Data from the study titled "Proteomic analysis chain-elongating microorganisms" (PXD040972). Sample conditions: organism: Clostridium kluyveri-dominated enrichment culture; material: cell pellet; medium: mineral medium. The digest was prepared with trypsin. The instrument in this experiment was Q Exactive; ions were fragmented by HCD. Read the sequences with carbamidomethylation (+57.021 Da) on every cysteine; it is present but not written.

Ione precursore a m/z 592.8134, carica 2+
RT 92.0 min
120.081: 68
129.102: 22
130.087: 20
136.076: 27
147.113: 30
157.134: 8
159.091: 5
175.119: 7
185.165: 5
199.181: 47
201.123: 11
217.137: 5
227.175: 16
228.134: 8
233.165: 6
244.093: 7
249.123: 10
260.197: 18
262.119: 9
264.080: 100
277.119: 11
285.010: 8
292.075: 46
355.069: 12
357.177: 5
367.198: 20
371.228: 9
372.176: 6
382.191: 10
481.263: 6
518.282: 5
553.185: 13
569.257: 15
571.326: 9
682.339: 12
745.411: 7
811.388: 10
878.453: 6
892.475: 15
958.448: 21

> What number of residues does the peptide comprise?
The peptide is 10 residues long.

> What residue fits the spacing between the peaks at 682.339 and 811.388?
Taking the difference yields 129.049, in agreement with glutamate (E), residue mass 129.043.

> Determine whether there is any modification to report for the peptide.
No modification to report.

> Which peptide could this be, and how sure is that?
LLFELSDGYK [high, 99%]

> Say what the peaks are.
120.08 imm F; 129.10 y1-H2O; 130.09 y1-NH3; 136.08 imm Y; 147.11 y1; 199.18 a2; 201.12 internal LS; 227.18 b2; 249.12 internal FE-CO; 277.12 internal FE; 367.20 y3; 569.26 y5; 682.34 y6; 811.39 y7; 958.45 y8

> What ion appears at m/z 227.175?
The ion b2 accounts for m/z 227.175: the first 2 residues (LL), charge 1+.